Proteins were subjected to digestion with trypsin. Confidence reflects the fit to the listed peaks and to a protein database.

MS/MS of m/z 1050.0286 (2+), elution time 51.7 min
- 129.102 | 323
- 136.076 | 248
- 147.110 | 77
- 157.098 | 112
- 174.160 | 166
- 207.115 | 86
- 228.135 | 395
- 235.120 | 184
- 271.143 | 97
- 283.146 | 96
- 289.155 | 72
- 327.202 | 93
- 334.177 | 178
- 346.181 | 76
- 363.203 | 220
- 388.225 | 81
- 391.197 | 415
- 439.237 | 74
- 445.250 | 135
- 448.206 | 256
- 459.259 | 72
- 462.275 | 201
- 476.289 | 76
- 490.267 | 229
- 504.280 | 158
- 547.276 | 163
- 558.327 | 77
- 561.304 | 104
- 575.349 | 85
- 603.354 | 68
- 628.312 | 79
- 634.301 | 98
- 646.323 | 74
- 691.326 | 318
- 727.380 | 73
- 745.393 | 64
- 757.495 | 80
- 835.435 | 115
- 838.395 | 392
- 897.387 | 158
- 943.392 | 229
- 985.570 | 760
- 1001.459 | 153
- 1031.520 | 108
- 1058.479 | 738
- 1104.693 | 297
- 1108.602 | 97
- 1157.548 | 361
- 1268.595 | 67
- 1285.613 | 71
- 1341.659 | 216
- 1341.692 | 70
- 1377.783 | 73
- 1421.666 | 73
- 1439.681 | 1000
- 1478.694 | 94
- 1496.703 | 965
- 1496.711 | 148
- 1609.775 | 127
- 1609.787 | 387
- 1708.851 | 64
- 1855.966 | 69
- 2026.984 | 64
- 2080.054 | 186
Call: GVAYVLGPGQVGYFGSVGEDK (0.99)
Modified residues: none
Calculated mass: 2098.0371 Da
Error: +2.6 ppm
Explained intensity: 60%
Cleavages seen: 15 of 20
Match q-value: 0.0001
Neutral mass: 2098.043 Da
Order taken from the database: G1-V2, P8-G9, G18-K21
Marked peaks: a2 129.10; immonium Y 136.08; b2 157.10; b3 228.14; int VAY 334.18; a4 363.20; b4 391.20; y4 448.21; a5 462.28; b5 490.27; y5 547.28; b6 603.35; y6 634.30; y7 691.33; y8 838.40; y9 1001.46; y10 1058.48; y11 1157.55; y12 1285.61; y14-18 1421.67; y14 1439.68; y15-18 1478.69; y15 1496.70; y16 1609.79